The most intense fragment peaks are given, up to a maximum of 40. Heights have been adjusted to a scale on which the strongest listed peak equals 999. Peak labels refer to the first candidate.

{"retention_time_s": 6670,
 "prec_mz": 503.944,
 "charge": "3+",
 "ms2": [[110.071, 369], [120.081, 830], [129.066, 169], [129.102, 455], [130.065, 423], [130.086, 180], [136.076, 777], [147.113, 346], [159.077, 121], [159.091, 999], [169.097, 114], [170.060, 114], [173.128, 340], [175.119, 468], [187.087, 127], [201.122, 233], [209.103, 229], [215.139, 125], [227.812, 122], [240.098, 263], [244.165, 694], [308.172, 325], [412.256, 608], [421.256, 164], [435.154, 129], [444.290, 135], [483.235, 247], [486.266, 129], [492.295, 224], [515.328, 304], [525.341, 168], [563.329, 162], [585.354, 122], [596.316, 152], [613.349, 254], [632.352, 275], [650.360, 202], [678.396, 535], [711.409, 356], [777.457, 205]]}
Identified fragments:
147.113 y_1
244.165 y_2
412.256 y_4
525.341 y_5
711.409 y_7
613.349 b_5
129.102 y_1-H2O
130.086 y_1-NH3
483.235 b_4-NH3
596.316 b_5-NH3
585.354 a_5
159.091 immonium W
First choice: KAWNIWADIPAPK, 0.99
Protein: Alpha-aminoadipic semialdehyde dehydrogenase (Aldh7a1, Q9DBF1)
Protein positions: 97-109
Organism: Mus musculus
Observed mass: 1508.810 Da

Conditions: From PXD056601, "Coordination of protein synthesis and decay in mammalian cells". Organism of origin: Mus musculus. The digesting enzyme was trypsin. The mass spectrometer used was Orbitrap Exploris 480, with HCD as the fragmentation method.